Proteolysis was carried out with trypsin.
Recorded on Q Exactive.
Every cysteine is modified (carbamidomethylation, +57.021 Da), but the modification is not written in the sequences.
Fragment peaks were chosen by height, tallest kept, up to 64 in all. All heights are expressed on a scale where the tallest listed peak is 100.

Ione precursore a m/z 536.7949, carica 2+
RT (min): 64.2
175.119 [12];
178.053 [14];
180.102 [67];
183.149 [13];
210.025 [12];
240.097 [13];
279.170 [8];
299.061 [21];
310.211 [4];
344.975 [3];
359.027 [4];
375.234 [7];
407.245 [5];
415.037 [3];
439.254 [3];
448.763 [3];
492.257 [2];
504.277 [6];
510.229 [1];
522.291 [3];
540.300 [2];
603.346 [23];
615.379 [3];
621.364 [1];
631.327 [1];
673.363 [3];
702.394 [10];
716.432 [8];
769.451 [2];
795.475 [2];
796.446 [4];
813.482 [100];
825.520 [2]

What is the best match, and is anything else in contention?
VCPLVTVER
Estimated probability: 99%
Close rivals: none close

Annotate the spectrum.
y1 175.119
y4 504.277
y5 603.346
y6 716.432
y7 813.482
y7++ 407.245
y7-H2O 795.475
internal-PLV 310.211

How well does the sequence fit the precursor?
Theoretical m/z 536.7946; mass error +0.5 ppm.

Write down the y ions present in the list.
y1, y4, y5, y6 and y7.

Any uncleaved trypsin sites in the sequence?
No.